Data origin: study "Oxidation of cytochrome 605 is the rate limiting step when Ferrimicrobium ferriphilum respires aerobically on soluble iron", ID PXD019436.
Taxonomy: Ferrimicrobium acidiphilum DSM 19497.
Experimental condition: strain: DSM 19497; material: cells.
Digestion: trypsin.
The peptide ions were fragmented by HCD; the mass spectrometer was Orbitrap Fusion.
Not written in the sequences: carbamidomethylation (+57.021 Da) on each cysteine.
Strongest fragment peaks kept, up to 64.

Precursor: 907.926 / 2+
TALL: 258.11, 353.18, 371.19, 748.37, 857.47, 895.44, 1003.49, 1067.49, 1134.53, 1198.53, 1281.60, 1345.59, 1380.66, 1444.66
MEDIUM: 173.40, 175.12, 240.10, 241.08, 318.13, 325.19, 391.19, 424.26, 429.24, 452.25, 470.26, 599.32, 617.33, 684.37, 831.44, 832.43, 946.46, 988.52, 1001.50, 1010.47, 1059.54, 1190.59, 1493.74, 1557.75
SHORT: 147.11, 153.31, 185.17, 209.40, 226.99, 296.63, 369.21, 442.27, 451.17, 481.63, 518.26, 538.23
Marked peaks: 175.12 y1; 391.19 y3; 538.23 y4; 895.44 y7; 1010.47 y8; 1198.53 y10; 1345.59 y11; 1444.66 y12; 1557.75 y13; 258.11 b2; 371.19 b3; 470.26 b4; 617.33 b5; 748.37 b6; 1067.49 b9; 684.37 y6-64; 831.44 y7-64; 946.46 y8-64; 1003.49 y9-64; 1134.53 y10-64; 1281.60 y11-64; 1380.66 y12-64; 240.10 b2-18; 241.08 b2-17; 353.18 b3-18; 452.25 b4-18; 599.32 b5-18; 442.27 a4; 451.17 int FMGD
Proposed peptides:
- EQIVFMGDFPLM[Oxidation]TDR: 99%
Mods: oxidation on M12
Formula: C80H123N19O25S2
Calculated mass: 1813.8379 Da
Bonds covered: 11 of 14
From protein: DNA-directed RNA polymerase subunit beta (rpoB, A0A0D8FWV3)
Residues: 109-123
Taxon: Ferrimicrobium acidiphilum
Neutral mass: 1813.837 Da
Residues whose order the peaks leave open: E1-Q2, P10-L11, T13-D14